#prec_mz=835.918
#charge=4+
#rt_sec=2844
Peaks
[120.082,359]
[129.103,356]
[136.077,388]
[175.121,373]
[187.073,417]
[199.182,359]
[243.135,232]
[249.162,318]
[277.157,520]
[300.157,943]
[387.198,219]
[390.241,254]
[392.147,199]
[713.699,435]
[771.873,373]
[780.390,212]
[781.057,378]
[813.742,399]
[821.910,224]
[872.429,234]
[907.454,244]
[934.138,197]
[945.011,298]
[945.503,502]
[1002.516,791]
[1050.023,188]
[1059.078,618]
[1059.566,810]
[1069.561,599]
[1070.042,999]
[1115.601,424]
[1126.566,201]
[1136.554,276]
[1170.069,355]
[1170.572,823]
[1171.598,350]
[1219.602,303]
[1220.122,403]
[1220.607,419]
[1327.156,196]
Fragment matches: [(175.121, "y1 +R"), (387.198, "y3 +PD"), (1126.566, "y19 2+"), (1170.069, "y20 2+ +S"), (780.390, "y20 3+"), (1219.602, "y21 2+ +V"), (187.073, "b2 +GE"), (300.157, "b3 +L"), (1002.516, "b9"), (907.454, "y7-NH3"), (392.147, "EFD internal"), (120.082, "Imm-F"), (1170.572, "y20 2+ 13C")]
Plausible peptides:
- GELIEFDVVSNPEFLKEGDAINDFFKPDR (prob. 0.90)
Modifications: none
Elemental formula: C152H226N36O49
Calculated mass: 3339.6299 Da
Share of listed intensity explained: 34%
Cleavages seen: 7 of 28
Stretches of unproven order: G1-E2, I4-V8, N11-K26, P27-D28

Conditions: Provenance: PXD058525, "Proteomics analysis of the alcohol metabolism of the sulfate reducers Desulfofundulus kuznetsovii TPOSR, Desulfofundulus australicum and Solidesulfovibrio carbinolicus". Experimental condition: material: cells; genotype: wild type; treatment: electron donor: methanol; dose: 20 mM; medium: sulfate basal medium with cobalt and vitamin B12; time: mid-exponential phase. Peptides were generated by digestion with trypsin. Acquisition: HCD on Orbitrap Exploris 480.